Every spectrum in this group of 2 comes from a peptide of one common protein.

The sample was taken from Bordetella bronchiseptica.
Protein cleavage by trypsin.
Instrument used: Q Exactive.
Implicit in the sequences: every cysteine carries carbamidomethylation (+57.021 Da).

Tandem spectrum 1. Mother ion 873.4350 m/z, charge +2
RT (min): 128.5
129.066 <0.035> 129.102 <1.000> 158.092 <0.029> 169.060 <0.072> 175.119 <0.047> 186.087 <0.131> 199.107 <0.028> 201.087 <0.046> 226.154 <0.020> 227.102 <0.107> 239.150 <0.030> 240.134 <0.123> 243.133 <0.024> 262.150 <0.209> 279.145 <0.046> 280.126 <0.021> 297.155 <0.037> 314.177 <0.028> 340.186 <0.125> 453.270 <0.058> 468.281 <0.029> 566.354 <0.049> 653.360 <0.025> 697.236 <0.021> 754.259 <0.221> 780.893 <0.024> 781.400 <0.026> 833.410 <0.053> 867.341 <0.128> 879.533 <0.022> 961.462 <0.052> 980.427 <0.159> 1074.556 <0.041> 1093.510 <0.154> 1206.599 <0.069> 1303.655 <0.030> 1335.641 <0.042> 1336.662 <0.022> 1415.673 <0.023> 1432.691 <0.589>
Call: GQKPEILLIGCCDSR [99%]
Fragment ions:
y1 175.12
y2 262.15
y5 697.24
y6 754.26
y7 867.34
y8 980.43
y9 1093.51
y10 1206.60
y11 1335.64
y12 1432.69
y13^2 780.89
b2 186.09
b6 653.36
b8 879.53
y12-NH3 1415.67
b2-NH3 169.06
b3-NH3 297.16
a2 158.09
internal-PE-CO 199.11
internal-KP 226.15
internal-PE 227.10
internal-EI 243.13
internal-PEI 340.19
internal-PEIL 453.27
internal-KPEI 468.28
internal-PEILL 566.35
y13^2 M+1 781.40

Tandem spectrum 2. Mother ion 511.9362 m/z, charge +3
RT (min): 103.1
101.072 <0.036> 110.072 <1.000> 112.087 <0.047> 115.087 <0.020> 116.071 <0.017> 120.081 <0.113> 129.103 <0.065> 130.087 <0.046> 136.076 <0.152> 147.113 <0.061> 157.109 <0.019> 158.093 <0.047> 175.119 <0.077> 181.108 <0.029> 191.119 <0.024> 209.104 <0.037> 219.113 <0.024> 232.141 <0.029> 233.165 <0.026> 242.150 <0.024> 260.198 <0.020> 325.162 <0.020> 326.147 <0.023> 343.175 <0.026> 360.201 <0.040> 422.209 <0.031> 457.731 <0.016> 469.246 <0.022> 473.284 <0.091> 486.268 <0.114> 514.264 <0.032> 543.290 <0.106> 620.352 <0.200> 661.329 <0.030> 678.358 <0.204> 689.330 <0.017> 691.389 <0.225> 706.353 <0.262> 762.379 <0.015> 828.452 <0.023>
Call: RLTDGYHAFLQGR [99%]
Fragment ions:
y1 175.12
y2 232.14
y3 360.20
y4 473.28
y5 620.35
y6 691.39
y7 828.45
b4 486.27
b5 543.29
b6 706.35
b7^2 422.21
b8^2 457.73
y1-H2O 157.11
y1-NH3 158.09
y3-NH3 343.18
b4-NH3 469.25
b6-NH3 689.33
a6 678.36
internal-HA-CO 181.11
internal-AF-CO 191.12
internal-HA 209.10
internal-AF 219.11
internal-LQ 242.15
immonium Q 101.07
immonium H 110.07
immonium R-NH3 112.09
immonium F 120.08
immonium Y 136.08

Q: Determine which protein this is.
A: Carbonic anhydrase (cah_1, A0ABR4RKQ0).

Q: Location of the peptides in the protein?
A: RLTDGYHAFLQGR (5-17), GQKPEILLIGCCDSR (32-46).

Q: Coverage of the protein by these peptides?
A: 28 of 216 residues, which is 13%.